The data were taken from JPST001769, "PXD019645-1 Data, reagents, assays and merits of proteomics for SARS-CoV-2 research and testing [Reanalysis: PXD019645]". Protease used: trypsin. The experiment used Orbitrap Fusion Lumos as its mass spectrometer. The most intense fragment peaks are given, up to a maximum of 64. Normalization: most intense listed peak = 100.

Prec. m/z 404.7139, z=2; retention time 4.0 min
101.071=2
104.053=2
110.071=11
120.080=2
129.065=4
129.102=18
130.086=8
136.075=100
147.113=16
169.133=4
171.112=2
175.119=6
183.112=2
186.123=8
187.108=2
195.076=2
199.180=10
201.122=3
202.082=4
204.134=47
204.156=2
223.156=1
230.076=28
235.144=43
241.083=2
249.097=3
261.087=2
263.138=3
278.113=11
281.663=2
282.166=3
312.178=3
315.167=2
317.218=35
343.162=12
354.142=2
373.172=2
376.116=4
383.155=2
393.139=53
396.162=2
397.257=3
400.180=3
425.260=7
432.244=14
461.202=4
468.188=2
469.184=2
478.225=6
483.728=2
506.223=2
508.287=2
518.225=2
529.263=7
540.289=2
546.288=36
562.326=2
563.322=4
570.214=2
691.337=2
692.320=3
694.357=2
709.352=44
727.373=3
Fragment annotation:
147.113,y1
204.134,y2
317.218,y3
432.244,y4
546.288,y5
709.352,y6
263.138,b2
129.102,y1-H2O
130.086,y1-NH3
186.123,y2-H2O
187.108,y2-NH3
529.263,y5-NH3
691.337,y6-H2O
692.320,y6-NH3
235.144,a2
171.112,internal IG
202.082,internal ND-CO
230.076,internal ND
278.113,internal YN
343.162,internal NDI
393.139,internal YND
400.180,internal NDIG
506.223,internal YNDI
136.075,immonium Y
Hits:
1) VYNDIGK (prob. 0.99)
Modified residues: none
Chemical formula: C36H57N9O12
Calculated mass: 807.4127 Da
Matched intensity: 81%
Bond coverage: 6 of 6
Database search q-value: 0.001
Neutral mass: 807.413 Da
Order not fixed by the main ion series: none